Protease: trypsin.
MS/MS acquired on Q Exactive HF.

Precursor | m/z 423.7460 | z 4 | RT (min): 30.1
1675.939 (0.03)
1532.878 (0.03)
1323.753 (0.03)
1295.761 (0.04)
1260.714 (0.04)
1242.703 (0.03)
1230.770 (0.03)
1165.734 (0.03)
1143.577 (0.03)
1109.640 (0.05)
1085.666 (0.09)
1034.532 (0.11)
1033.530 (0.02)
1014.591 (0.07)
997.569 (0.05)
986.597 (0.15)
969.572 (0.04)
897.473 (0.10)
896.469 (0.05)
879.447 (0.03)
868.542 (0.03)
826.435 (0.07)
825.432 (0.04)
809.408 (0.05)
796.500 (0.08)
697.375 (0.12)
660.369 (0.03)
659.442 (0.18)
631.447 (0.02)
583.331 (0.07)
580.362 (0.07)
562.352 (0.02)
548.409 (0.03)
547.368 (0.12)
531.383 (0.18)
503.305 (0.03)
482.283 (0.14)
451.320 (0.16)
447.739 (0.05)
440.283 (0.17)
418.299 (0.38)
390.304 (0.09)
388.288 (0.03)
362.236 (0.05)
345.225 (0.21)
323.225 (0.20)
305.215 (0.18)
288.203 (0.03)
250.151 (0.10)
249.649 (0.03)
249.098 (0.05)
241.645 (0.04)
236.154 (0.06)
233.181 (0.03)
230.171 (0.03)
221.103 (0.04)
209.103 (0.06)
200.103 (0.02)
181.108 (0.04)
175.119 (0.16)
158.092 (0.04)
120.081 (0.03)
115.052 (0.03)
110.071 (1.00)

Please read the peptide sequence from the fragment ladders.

Precursor at m/z 423.7460 and 4+, hence neutral mass 1690.955 Da.

y-ion series, C-terminus onward, starting at 19.018 (water plus a proton):
y1 175.119: +156.101 = R
y2 288.203: +113.084 = L/I
y3 345.225: +57.022 = G
y4 482.283: +137.058 = H
y5 583.331: +101.048 = T
y6 697.375: +114.044 = N
y7 825.432: +128.057 = Q
y8 896.469: +71.037 = A
y9 1033.530: +137.061 = H
Last y ion to whole peptide (MH+): 658.43 = residues not identified by this step

b series, N-terminal end first, starting from the mass of a proton (1.007):
b1 418.299: +417.292 = L/I with the terminal +304.21
b2 531.383: +113.084 = L/I
b3 659.442: +128.059 = Q
b4 796.500: +137.058 = H
b ion 1109.640: +313.140 = residues not identified by this step

The matched sequence, [+304.2071]-LLQHAQNTHGLR, has a theoretical mass of 1690.955 Da. The ladders do not distinguish L from I.

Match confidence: high, 99%
Identified fragments: 110.071: imm H, 158.092: y1-NH3, 175.119: y1, 181.108: internal HA-CO, 200.103: internal AQ, 209.103: internal HA, 241.645: y4^2, 288.203: y2, 305.215: cleaved tag, 345.225: y3, 390.304: a1, 418.299: b1, 482.283: y4, 531.383: b2, 583.331: y5, 631.447: a3, 659.442: b3, 697.375: y6, 796.500: b4, 825.432: y7, 879.447: y8-NH3, 896.469: y8, 1033.530: y9, 1109.640: b7, 1143.577: y10-H2O